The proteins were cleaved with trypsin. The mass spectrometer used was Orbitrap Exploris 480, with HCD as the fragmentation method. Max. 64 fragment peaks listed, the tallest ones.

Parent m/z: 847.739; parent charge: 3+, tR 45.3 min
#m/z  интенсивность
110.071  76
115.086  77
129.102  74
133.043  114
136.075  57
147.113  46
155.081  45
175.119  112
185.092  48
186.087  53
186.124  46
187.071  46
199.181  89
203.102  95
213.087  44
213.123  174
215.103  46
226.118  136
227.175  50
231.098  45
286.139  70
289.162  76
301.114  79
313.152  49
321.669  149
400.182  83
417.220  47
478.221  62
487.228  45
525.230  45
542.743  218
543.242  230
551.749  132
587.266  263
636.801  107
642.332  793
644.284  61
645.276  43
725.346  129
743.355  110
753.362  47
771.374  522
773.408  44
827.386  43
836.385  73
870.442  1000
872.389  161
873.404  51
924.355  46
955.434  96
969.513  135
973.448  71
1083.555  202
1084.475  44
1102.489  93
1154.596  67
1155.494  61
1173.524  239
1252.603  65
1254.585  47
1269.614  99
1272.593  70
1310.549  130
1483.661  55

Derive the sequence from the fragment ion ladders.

Precursor record: m/z 847.739 | charge 3+ | neutral mass 2540.195 Da.

y ions, from the C-terminus, starting at water plus a proton (19.018):
y1 175.119: +156.101 = R
y ion 289.162: +114.043 = a mass that would fit N, or G + G
y ion 417.220: +128.058 = Q
y ion 642.332: +225.112 = a mass that would fit P + Q
y ion 771.374: +129.042 = E
y ion 870.442: +99.068 = V
y ion 969.513: +99.071 = V
y ion 1083.555: +114.042 = N
y ion 1154.596: +71.041 = A
y ion 1269.614: +115.018 = D
From the final y ion to the full peptide (MH+): 1271.59 = a gap of unknown composition

b ions read from the N-terminal end; the starting point is a proton (1.007):
b2 185.092: +184.085 = a mass that would fit P + S
b3 313.152: +128.060 = Q
b5 543.242: +230.090 = a mass that would fit E + T, or M + V
b6 644.284: +101.042 = T
b7 743.355: +99.071 = V
b9 973.448: +230.093 = a mass that would fit E + T, or M + V
b10 1102.489: +129.041 = E
b11 1173.524: +71.035 = A
b12 1272.593: +99.069 = V

Sequence with mass gaps: (184.085 Da)Q(230.090 Da)TV(230.093 Da)EAVDANVVE(225.112 Da)Q(114.043 Da)R.

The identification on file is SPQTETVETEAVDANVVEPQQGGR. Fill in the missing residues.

184.085 Da is SP, whose residues add up to 184.085.
230.090 Da is TE, whose residues add up to 230.090.
230.093 Da is ET, whose residues add up to 230.090.
225.112 Da is PQ, whose residues add up to 225.111.
114.043 Da is GG, whose residues add up to 114.043.
The peptide's calculated mass is 2540.199 Da.

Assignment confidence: good, 95%
Ion assignments: y1 = 175.119 | y3 = 289.162 | y4 = 417.220 | y6 = 642.332 | y6++ = 321.669 | y7 = 771.374 | y8 = 870.442 | y9 = 969.513 | y10 = 1083.555 | y11 = 1154.596 | y12 = 1269.614 | b2 = 185.092 | b3 = 313.152 | b5 = 543.242 | b6 = 644.284 | b7 = 743.355 | b9 = 973.448 | b10 = 1102.489 | b11 = 1173.524 | b12 = 1272.593 | y7-H2O = 753.362 | b5-H2O = 525.230 | b7-H2O = 725.346 | b9-H2O = 955.434 | b10-H2O = 1084.475 | b12-H2O = 1254.585 | internal AN = 186.087 | internal DA = 187.071 | internal TE-CO = 203.102 | internal TE-H2O = 213.087 | internal VD = 215.103 | internal PQ = 226.118 | internal TE = 231.098 | internal AVD = 286.139 | internal DAN = 301.114 | internal VDAN = 400.182